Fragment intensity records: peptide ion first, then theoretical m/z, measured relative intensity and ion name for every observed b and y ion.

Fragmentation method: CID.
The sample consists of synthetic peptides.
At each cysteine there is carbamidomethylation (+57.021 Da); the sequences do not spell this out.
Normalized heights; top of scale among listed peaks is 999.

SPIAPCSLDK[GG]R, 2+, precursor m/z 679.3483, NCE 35
298.176 / 110 b3
369.213 / 280 b4
417.257 / 330 y2
446.719 / 20 y6^2
466.266 / 10 b5
495.245 / 400 y7^2
530.764 / 250 y8^2
532.284 / 40 y3
587.306 / 70 y9^2
592.292 / 10 b10^2
626.297 / 50 b6
635.832 / 90 y10^2
645.368 / 60 y4
732.400 / 60 y5
892.431 / 40 y6
941.440 / 200 b9
989.483 / 999 y7
1060.520 / 270 y8
1173.604 / 30 y9
1183.578 / 20 b10

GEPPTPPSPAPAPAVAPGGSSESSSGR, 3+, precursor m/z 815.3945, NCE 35
406.204 / 20 y4
493.237 / 20 y5
504.223 / 350 y11^2
539.742 / 140 y12^2
589.276 / 20 y13^2
622.279 / 30 y6
673.321 / 200 y15^2
708.839 / 10 y16^2
709.311 / 50 y7
757.366 / 70 y17^2
792.884 / 10 y18^2
796.343 / 50 y8
841.411 / 10 y19^2
853.365 / 50 y9
910.386 / 60 y10
931.452 / 20 b10
933.453 / 50 y21^2
1007.439 / 999 y11
1078.476 / 180 y12
1081.030 / 20 y24^2
1099.542 / 40 b12
1177.544 / 30 y13
1345.634 / 30 y15
1366.700 / 20 b15
1437.737 / 70 b16

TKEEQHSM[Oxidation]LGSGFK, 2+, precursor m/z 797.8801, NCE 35
230.150 / 85 b2
294.181 / 42 y2
351.203 / 149 y3
359.193 / 170 b3
420.696 / 85 b7^2
438.235 / 191 y4
488.235 / 213 b4
490.237 / 42 y9^2
494.214 / 42 b8^2
495.256 / 361 y5
550.756 / 128 b9^2
554.266 / 85 y10^2
579.266 / 42 b10^2
608.340 / 425 y6
616.294 / 234 b5
618.788 / 106 y11^2
651.293 / 510 b12^2
683.309 / 935 y12^2
724.827 / 829 b13^2
747.356 / 191 y13^2
753.353 / 999 b6
755.376 / 489 y7
840.385 / 255 b7
842.408 / 829 y8
979.467 / 680 y9
987.420 / 191 b8
1100.504 / 319 b9
1107.525 / 361 y10
1157.526 / 85 b10
1236.568 / 276 y11
1244.558 / 106 b11
1301.579 / 234 b12
1365.610 / 383 y12
1448.647 / 85 b13

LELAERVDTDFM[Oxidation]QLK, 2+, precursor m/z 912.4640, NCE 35
682.359 / 538 y5
712.399 / 77 b6
718.840 / 154 b12^2
782.869 / 154 b13^2
791.401 / 461 y13^2
811.467 / 77 b7
839.411 / 77 b14^2
898.434 / 384 y7
926.494 / 615 b8
1027.542 / 154 b9
1142.569 / 999 b10
1289.637 / 230 b11
1436.673 / 154 b12
1564.731 / 77 b13

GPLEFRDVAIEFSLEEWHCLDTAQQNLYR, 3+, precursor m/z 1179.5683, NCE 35
338.182 / 10 y2
397.208 / 20 b4
451.266 / 50 y3
544.277 / 20 b5
549.801 / 20 b10^2
565.309 / 110 y4
611.315 / 20 y10^2
614.322 / 50 b11^2
691.330 / 20 y11^2
693.368 / 150 y5
700.378 / 60 b6
731.372 / 10 b13^2
759.860 / 340 y12^2
787.914 / 40 b14^2
815.405 / 200 b7
821.426 / 260 y6
852.899 / 290 y13^2
892.464 / 280 y7
914.473 / 140 b8
916.957 / 50 b16^2
917.420 / 180 y14^2
981.942 / 50 y15^2
985.510 / 140 b9
993.511 / 999 y8
1009.997 / 60 b17^2
1038.484 / 50 y16^2
1078.526 / 639 b18^2
1082.000 / 100 y17^2
1098.594 / 400 b10
1108.538 / 559 y9
1155.534 / 240 y18^2
1158.541 / 440 b19^2
1215.083 / 150 b20^2
1220.055 / 120 y19^2
1221.622 / 509 y10
1227.637 / 270 b11
1272.597 / 969 b21^2
1276.597 / 80 y20^2
1312.116 / 110 y21^2
1323.121 / 30 b22^2
1358.639 / 260 b23^2
1361.650 / 80 y22^2
1374.705 / 180 b12
1381.653 / 969 y11
1419.164 / 20 y23^2
1422.668 / 210 b24^2
1461.737 / 60 b13
1486.698 / 170 b25^2
1497.214 / 40 y24^2
1518.712 / 480 y12
1543.719 / 70 b26^2
1570.748 / 50 y25^2
1574.821 / 100 b14
1600.261 / 140 b27^2
1635.270 / 20 y26^2
1691.812 / 40 y27^2
1703.864 / 140 b15
1704.791 / 340 y13
1832.906 / 220 b16
1833.834 / 380 y14
1962.876 / 40 y15

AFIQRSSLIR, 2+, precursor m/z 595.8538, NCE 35
175.119 / 200 y1
219.113 / 160 b2
288.203 / 80 y2
332.197 / 40 b3
366.230 / 20 y6^2
401.287 / 80 y3
430.259 / 60 y7^2
460.255 / 20 b4
486.801 / 180 y8^2
488.319 / 180 y4
508.798 / 20 b9^2
560.335 / 60 y9^2
575.351 / 559 y5
616.357 / 140 b5
703.389 / 60 b6
731.452 / 20 y6
790.421 / 140 b7
859.511 / 20 y7
903.505 / 500 b8
1016.589 / 999 b9

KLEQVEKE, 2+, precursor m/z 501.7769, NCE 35
276.155 / 266 y2
371.229 / 133 b3
405.198 / 133 y3
428.250 / 67 b7^2
437.729 / 533 y7^2
598.356 / 266 b5
632.325 / 200 y5
727.398 / 999 b6
761.368 / 333 y6
855.493 / 400 b7
874.452 / 599 y7

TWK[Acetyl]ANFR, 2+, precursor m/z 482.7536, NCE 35
175.119 / 20 y1
288.134 / 390 b2
322.187 / 50 y2
339.190 / 50 y5^2
432.230 / 90 y6^2
436.230 / 90 y3
458.240 / 140 b3
507.267 / 410 y4
529.277 / 40 b4
643.320 / 20 b5
677.373 / 999 y5
790.388 / 20 b6

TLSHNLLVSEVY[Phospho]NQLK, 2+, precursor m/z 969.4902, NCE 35
388.255 / 10 y3
439.230 / 30 b4
502.298 / 40 y4
547.796 / 10 b10^2
553.273 / 70 b5
636.815 / 10 y10^2
666.357 / 190 b6
718.845 / 10 b12^2
745.328 / 220 y5
750.379 / 10 y12^2
775.866 / 20 b13^2
779.441 / 270 b7
818.908 / 230 y13^2
839.895 / 100 b14^2
844.396 / 220 y6
862.424 / 370 y14^2
878.509 / 519 b8
896.438 / 120 b15^2
918.966 / 80 y15^2
1060.471 / 999 y8
1094.584 / 110 b10
1159.539 / 539 y9
1193.652 / 180 b11
1272.624 / 470 y10
1385.708 / 170 y11
1436.682 / 80 b12
1499.750 / 170 y12
1550.725 / 30 b13
1678.784 / 40 b14
1791.868 / 30 b15

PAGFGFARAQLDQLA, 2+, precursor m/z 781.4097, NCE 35
226.119 / 10 b3
331.198 / 20 y3
373.187 / 30 b4
402.711 / 20 b8^2
430.208 / 20 b5
446.225 / 20 y4
502.259 / 40 b10^2
559.309 / 110 y5
577.277 / 50 b6
616.315 / 310 b12^2
648.314 / 30 b7
668.854 / 20 y12^2
680.344 / 999 b13^2
687.367 / 50 y6
697.365 / 40 y13^2
732.883 / 20 y14^2
736.886 / 629 b14^2
758.404 / 60 y7
804.415 / 110 b8
875.452 / 90 b9
914.505 / 80 y8
985.543 / 90 y9
1003.511 / 240 b10
1116.595 / 250 b11
1132.611 / 50 y10
1189.632 / 120 y11
1231.622 / 230 b12
1336.701 / 20 y12
1359.680 / 40 b13
1393.722 / 30 y13

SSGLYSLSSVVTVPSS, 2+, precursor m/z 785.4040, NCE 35
290.135 / 599 y3
389.203 / 60 y4
490.251 / 140 y5
508.240 / 20 b5
589.319 / 240 y6
595.272 / 20 b6
688.388 / 50 y7
708.356 / 70 b7
775.420 / 40 y8
862.452 / 80 y9
882.420 / 20 b9
975.536 / 20 y10
981.489 / 210 b10
1062.568 / 110 y11
1080.557 / 310 b11
1181.605 / 80 b12
1225.631 / 10 y12
1280.673 / 999 b13

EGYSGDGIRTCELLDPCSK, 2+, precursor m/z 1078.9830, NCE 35
394.175 / 20 y3
491.228 / 769 y4
606.255 / 40 y5
609.215 / 20 b6
719.339 / 20 y6
774.879 / 220 y13^2
832.423 / 40 y7
833.872 / 10 b15^2
904.419 / 20 y16^2
935.422 / 20 b9
961.466 / 10 y8
985.951 / 30 y17^2
1005.930 / 20 b18^2
1014.462 / 110 y18^2
1036.469 / 10 b10
1196.500 / 10 b11
1222.544 / 20 y10
1325.543 / 40 b12
1378.645 / 20 y11
1438.627 / 30 b13
1548.751 / 90 y13
1551.711 / 110 b14
1666.738 / 999 b15